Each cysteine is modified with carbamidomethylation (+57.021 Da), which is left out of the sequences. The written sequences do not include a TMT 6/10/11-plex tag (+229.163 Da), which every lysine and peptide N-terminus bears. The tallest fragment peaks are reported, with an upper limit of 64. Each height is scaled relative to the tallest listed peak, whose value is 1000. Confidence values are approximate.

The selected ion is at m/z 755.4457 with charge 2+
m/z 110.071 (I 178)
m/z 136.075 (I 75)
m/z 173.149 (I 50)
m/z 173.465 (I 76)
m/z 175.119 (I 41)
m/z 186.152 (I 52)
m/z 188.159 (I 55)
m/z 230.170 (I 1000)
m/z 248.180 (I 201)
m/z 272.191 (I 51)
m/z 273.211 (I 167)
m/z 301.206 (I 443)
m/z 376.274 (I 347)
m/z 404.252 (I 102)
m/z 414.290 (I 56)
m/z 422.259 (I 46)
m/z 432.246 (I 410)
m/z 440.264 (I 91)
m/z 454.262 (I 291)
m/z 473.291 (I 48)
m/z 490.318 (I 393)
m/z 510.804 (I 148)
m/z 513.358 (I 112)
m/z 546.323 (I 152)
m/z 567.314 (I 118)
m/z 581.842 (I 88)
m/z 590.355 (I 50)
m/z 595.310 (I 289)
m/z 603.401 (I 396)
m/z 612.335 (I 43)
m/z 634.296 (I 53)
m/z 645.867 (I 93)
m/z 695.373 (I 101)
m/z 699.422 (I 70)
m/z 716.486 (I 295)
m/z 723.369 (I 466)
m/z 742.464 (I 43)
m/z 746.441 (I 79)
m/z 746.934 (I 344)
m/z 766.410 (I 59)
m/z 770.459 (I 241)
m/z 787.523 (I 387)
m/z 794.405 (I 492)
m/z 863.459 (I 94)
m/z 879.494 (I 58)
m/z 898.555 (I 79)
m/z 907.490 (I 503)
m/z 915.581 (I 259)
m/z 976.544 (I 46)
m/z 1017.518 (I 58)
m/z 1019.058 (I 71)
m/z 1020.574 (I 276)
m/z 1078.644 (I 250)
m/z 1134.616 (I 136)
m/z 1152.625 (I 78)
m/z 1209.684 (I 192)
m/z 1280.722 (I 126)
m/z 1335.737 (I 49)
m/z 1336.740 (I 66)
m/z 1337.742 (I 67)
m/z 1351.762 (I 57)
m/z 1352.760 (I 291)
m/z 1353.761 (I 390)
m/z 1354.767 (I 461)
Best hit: AMYQALLNK
Chance of being right: 0.99
Modified residues: only the fixed ones
Formula: C63[13C]8H118N14[15N]2O17S
Precursor error: -1.5 ppm
Bond coverage: 8 of 8
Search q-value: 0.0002
Protein: Gamma-butyrobetaine hydroxylase-like protein (CTHT_0019990, G0S378)
Residues: 267-275
Fragment annotation:
ion	m/z
y1	376.274
y2	490.318
y3	603.401
y4	716.486
y5	787.523
y6	915.581
y7	1078.644
y8	1209.684
b1	301.206
b2	432.246
b3	595.310
b4	723.369
b5	794.405
b6	907.490
b7	1020.574
b8	1134.616
y2-NH3	473.291
y6-NH3	898.555
a1	273.211
a2	404.252
a3	567.314
a4	695.373
a5	766.410
a6	879.494
precursor-H2O²⁺	746.441
precursor-NH3²⁺	746.934
immonium Y	136.075
whole tag	230.170

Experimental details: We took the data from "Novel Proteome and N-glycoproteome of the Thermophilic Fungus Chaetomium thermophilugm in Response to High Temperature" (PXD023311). Sample source (organism): Thermochaetoides thermophila. The sample: strain: CGMCC 3.17990; material: mycelium; medium: CCM medium; time: 3 days growth; temperature: 30, 50 and 55 °C mixed in one TMT set; fraction: 14. Peptides were produced with trypsin as the protease. Setup: Q Exactive Plus, HCD.